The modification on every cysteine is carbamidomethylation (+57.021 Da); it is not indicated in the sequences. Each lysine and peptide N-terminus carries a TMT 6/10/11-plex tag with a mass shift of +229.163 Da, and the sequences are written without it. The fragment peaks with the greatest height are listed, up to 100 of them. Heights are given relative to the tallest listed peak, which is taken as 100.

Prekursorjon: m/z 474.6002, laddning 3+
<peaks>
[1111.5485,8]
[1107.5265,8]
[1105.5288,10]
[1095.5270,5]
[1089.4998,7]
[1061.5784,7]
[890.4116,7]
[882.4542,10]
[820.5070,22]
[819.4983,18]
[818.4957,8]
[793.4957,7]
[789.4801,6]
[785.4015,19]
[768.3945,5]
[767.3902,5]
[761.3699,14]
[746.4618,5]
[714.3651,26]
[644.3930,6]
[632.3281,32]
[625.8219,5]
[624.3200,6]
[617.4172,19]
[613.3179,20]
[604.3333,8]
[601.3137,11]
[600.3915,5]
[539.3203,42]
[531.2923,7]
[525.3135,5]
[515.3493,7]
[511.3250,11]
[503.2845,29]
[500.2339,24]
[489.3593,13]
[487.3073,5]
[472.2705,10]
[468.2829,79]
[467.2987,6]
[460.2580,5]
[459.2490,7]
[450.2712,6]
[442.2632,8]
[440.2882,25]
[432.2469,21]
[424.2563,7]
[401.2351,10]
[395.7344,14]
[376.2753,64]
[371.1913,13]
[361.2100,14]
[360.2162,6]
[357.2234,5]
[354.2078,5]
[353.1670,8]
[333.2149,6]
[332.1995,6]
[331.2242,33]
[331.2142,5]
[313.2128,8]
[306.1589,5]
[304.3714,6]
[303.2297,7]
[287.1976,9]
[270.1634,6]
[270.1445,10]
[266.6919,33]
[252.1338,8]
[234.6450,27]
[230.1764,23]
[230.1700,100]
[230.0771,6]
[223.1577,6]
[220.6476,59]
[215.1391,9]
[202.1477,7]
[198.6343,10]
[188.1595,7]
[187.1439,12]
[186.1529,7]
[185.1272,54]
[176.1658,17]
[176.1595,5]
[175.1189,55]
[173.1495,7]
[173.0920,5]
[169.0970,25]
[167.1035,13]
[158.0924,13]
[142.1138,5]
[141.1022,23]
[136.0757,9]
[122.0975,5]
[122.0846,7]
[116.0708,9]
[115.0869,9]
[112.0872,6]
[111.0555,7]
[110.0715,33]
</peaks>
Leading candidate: MAAEEEKR
Match probability: 99%
Close rivals: none
Formula: C54[13C]8H106N14[15N]2O19S
Share of listed intensity explained: 26%
Bonds covered: 7 of 7
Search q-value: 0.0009
Source protein: Adenylosuccinate lyase (ADSL, P30566)
Location: 76-83
Organism: Homo sapiens
Order taken from the database: none
What each peak is: immonium R-NH3 112.0872, y(1)-NH3 158.0924, y(1) 175.1189, cleaved tag 230.1700, y(2) 2+ 266.6919, y(3) 2+ 331.2142, a(1) 333.2149, b(1) 361.2100, y(4) 2+ 395.7344, b(2) 432.2469, y(5) 2+ 460.2580, b(3) 503.2845, y(2)-NH3 515.3493, y(7) 2+ 531.2923, a(4) 604.3333, b(4) 632.3281, y(3)-NH3 644.3930, b(5) 761.3699, b(6) 890.4116, y(7) 1061.5784

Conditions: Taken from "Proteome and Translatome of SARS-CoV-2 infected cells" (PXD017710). The sample was obtained from Homo sapiens. Proteins were proteolysed with trypsin. Instrument used: Q Exactive HF. Fragmentation used: HCD.